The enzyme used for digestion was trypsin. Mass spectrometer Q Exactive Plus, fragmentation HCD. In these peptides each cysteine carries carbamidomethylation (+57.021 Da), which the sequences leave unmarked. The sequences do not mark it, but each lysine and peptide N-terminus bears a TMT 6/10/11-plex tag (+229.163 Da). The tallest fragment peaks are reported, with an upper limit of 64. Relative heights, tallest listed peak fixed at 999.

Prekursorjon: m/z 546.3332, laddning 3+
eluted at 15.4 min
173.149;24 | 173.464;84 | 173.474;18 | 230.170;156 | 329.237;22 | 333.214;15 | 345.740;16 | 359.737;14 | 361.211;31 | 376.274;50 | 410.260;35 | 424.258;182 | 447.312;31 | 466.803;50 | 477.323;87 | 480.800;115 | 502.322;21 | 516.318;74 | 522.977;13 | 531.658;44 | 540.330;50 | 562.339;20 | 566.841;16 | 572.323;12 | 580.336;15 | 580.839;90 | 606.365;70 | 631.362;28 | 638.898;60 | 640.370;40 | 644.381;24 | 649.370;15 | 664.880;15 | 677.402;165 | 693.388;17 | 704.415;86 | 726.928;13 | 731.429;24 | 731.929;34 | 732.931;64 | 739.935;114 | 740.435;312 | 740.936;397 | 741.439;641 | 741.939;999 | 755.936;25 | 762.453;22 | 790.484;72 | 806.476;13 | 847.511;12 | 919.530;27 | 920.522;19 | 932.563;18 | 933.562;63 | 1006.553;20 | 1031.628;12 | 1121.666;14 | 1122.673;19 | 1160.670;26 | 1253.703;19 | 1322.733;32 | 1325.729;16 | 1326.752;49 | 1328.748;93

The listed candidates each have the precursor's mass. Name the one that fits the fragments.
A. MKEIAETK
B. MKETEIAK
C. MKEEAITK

Option A, MKEIAETK. Number of matched b and y ions: 17 for A, 10 for B and 12 for C.

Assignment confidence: very strong
Ions assigned:
* 424.258 = b3²⁺
* 677.402 = y4
* 230.170 = intact tag
* 480.800 = b4²⁺
* 580.839 = b6²⁺
* 477.323 = y2
* 516.318 = b5²⁺
* 790.484 = y5
* 606.365 = y3
* 638.898 = y7²⁺
* 376.274 = y1
* 540.330 = precursor-H2O³⁺
* 361.211 = b1
* 631.362 = b7²⁺
* 919.530 = y6
* 1160.670 = b6
* 333.214 = a1
* 359.737 = b2²⁺
* 572.323 = b6-NH3²⁺
* 1031.628 = b5
* 847.511 = b3